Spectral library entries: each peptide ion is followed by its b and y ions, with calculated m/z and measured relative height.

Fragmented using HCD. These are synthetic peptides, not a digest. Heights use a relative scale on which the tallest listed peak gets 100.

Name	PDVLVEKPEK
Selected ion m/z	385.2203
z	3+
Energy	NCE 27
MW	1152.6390
147.113, int 46 (y1)
187.108, int 67 (y3++)
213.087, int 43 (b2)
251.155, int 12 (y4++)
276.155, int 9 (y2)
312.155, int 66 (b3)
315.676, int 7 (y5++)
365.211, int 9 (y6++)
373.208, int 100 (y3)
421.753, int 33 (y7++)
425.239, int 48 (b4)
471.287, int 18 (y8++)
501.303, int 29 (y4)
524.308, int 16 (b5)
528.800, int 39 (y9++)
630.346, int 45 (y5)
653.350, int 8 (b6)
729.414, int 39 (y6)
842.498, int 31 (y7)
//

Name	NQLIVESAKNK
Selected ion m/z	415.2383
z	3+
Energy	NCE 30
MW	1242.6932
147.113, int 48 (y1)
243.109, int 40 (b2)
261.156, int 30 (y2)
274.164, int 17 (y5++)
338.685, int 16 (y6++)
356.193, int 24 (b3)
388.219, int 81 (y7++)
389.251, int 10 (y3)
444.761, int 71 (y8++)
460.288, int 10 (y4)
501.303, int 21 (y9++)
547.320, int 68 (y5)
676.362, int 100 (y6)
775.431, int 79 (y7)
888.515, int 10 (y8)
//

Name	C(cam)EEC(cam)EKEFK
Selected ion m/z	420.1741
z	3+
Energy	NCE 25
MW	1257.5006
147.113, int 50 (y1)
290.081, int 23 (b2)
294.181, int 46 (y2)
340.684, int 7 (y5++)
419.123, int 11 (b3)
420.700, int 55 (y6++)
423.224, int 26 (y3)
483.171, int 15 (b7++)
485.221, int 100 (y7++)
549.742, int 61 (y8++)
551.319, int 10 (y4)
556.705, int 14 (b8++)
579.154, int 8 (b4)
680.361, int 12 (y5)
840.392, int 8 (y6)
965.334, int 10 (b7)
//

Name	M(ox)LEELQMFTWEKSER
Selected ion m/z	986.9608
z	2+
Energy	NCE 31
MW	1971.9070
175.119, int 25 (y1)
261.127, int 80 (b2)
304.162, int 5 (y2)
390.169, int 64 (b3)
391.194, int 34 (y3)
519.212, int 64 (b4)
519.289, int 27 (y4)
632.296, int 18 (b5)
648.331, int 29 (y5)
671.316, int 7 (y10++)
727.858, int 14 (y11++)
760.355, int 6 (b6)
792.380, int 8 (y12++)
834.410, int 43 (y6)
856.901, int 24 (y13++)
891.395, int 6 (b7)
913.443, int 5 (y14++)
935.458, int 82 (y7)
1082.526, int 100 (y8)
1213.567, int 96 (y9)
1325.590, int 16 (b10)
1341.626, int 80 (y10)
1454.710, int 38 (y11)
1583.752, int 24 (y12)
1712.795, int 16 (y13)
//

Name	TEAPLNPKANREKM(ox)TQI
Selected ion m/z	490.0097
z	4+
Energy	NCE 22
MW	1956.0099
132.102, int 1 (y1)
231.098, int 20 (b2)
260.160, int 1 (y2)
302.135, int 3 (b3)
361.208, int 1 (y3)
399.187, int 1 (b4)
426.235, int 1 (b8++)
444.575, int 1 (y11+++)
482.589, int 1 (y12+++)
483.932, int 1 (b13+++)
508.244, int 1 (y4)
512.271, int 1 (b5)
520.284, int 1 (y13+++)
532.944, int 1 (b14+++)
552.635, int 28 (y14+++)
553.785, int 1 (y9++)
566.626, int 1 (b15+++)
576.314, int 100 (y15+++)
609.312, int 1 (b16+++)
617.832, int 1 (y10++)
619.328, int 10 (y16+++)
666.359, int 2 (y11++)
723.380, int 1 (y12++)
779.922, int 1 (y13++)
798.912, int 1 (b14++)
828.448, int 1 (y14++)
//

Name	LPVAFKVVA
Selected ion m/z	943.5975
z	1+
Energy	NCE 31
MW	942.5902
211.144, int 11 (b2)
310.213, int 17 (b3)
381.250, int 48 (b4)
416.287, int 14 (y4)
528.318, int 36 (b5)
563.355, int 10 (y5)
656.413, int 72 (b6)
755.481, int 100 (b7)
854.550, int 53 (b8)
//

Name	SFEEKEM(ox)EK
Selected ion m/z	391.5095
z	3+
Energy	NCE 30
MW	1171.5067
147.113, int 100 (y1)
235.108, int 34 (b2)
276.155, int 9 (y2)
340.668, int 28 (y5++)
405.189, int 22 (y6++)
423.191, int 33 (y3)
469.710, int 27 (y7++)
543.245, int 39 (y8++)
552.233, int 64 (y4)
680.328, int 61 (y5)
809.371, int 28 (y6)
//

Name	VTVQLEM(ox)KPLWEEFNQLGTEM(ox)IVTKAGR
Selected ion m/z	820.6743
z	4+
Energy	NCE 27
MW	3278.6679
175.119, int 9 (y1)
201.123, int 100 (b2)
232.140, int 9 (y2)
300.192, int 7 (b3)
303.178, int 19 (y3)
428.250, int 34 (b4)
431.272, int 13 (y4)
446.258, int 10 (y8++)
473.257, int 6 (b8++)
510.779, int 7 (y9++)
532.320, int 28 (y5)
541.334, int 17 (b5)
561.303, int 15 (y10++)
589.814, int 80 (y11++)
631.389, int 22 (y6)
646.356, int 57 (y12++)
670.377, int 10 (b6)
671.365, int 8 (b11++)
709.018, int 5 (y18+++)
710.385, int 29 (y13++)
735.887, int 17 (b12++)
744.473, int 9 (y7)
767.406, int 56 (y14++)
779.063, int 5 (y20+++)
800.408, int 20 (b13++)
817.412, int 18 (b7)
821.762, int 93 (y21+++)
840.941, int 42 (y15++)
870.773, int 15 (y22+++)
891.508, int 9 (y8)
905.462, int 36 (y16++)
913.788, int 27 (y23+++)
945.507, int 18 (b8)
951.482, int 60 (y24+++)
969.983, int 40 (y17++)
994.168, int 38 (y25+++)
1020.551, int 9 (y9)
1027.191, int 23 (y26+++)
1063.023, int 17 (y18++)
1121.598, int 8 (y10)
1155.644, int 14 (b10)
1168.091, int 23 (y20++)
1178.620, int 26 (y11)
1291.704, int 7 (y12)
//

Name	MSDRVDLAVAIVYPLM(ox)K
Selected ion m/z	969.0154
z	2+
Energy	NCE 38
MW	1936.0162
147.113, int 37 (y1)
294.148, int 84 (y2)
407.232, int 11 (y3)
444.716, int 14 (b8++)
490.208, int 8 (b4)
494.250, int 38 (b9++)
504.285, int 73 (y4)
529.769, int 43 (b10++)
667.348, int 10 (y5)
704.303, int 56 (b6)
888.424, int 43 (b8)
987.493, int 37 (b9)
1058.530, int 100 (b10)
1171.614, int 65 (b11)
1270.682, int 59 (b12)
1433.746, int 40 (b13)
//

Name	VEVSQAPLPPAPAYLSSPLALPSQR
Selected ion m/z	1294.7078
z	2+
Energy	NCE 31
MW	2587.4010
175.119, int 6 (y1)
229.118, int 10 (b2)
303.178, int 1 (y2)
328.187, int 7 (b3)
390.210, int 2 (y3)
415.219, int 3 (b4)
487.262, int 52 (y4)
543.277, int 5 (b5)
600.346, int 13 (y5)
614.314, int 25 (b6)
671.383, int 5 (y6)
711.367, int 7 (b7)
750.414, int 1 (y14++)
785.933, int 1 (y15++)
824.451, int 12 (b8)
834.459, int 2 (y16++)
881.520, int 13 (y8)
882.986, int 100 (y17++)
921.504, int 2 (b9)
939.528, int 1 (y18++)
968.552, int 5 (y9)
988.054, int 4 (y19++)
1018.557, int 1 (b10)
1023.573, int 4 (y20++)
1055.584, int 7 (y10)
1089.594, int 5 (b11)
1168.668, int 3 (y11)
1331.732, int 3 (y12)
1499.822, int 20 (y14)
1570.859, int 3 (y15)
1667.911, int 8 (y16)
1764.964, int 41 (y17)
1878.048, int 1 (y18)
1975.101, int 14 (y19)
//

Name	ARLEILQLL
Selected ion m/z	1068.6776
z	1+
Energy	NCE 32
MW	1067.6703
228.146, int 17 (b2)
341.230, int 15 (b3)
373.245, int 16 (y3)
470.272, int 90 (b4)
486.329, int 15 (y4)
583.356, int 47 (b5)
696.440, int 57 (b6)
824.499, int 100 (b7)
937.583, int 76 (b8)
//

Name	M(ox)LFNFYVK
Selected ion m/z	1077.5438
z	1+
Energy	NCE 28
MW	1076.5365
261.127, int 31 (b2)
408.195, int 43 (b3)
409.245, int 52 (y3)
522.238, int 39 (b4)
556.313, int 55 (y4)
669.307, int 100 (b5)
670.356, int 42 (y5)
817.424, int 68 (y6)
832.370, int 36 (b6)
931.438, int 24 (b7)
//

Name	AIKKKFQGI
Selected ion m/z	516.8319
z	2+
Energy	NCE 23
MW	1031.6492
185.128, int 12 (b2)
189.123, int 4 (y2)
313.223, int 4 (b3)
317.182, int 4 (y3)
422.774, int 33 (b7++)
424.771, int 100 (y7++)
441.318, int 7 (b4)
451.285, int 22 (b8++)
464.250, int 7 (y4)
481.313, int 13 (y8++)
569.413, int 9 (b5)
592.345, int 17 (y5)
716.482, int 7 (b6)
720.440, int 45 (y6)
844.540, int 4 (b7)
848.535, int 48 (y7)
//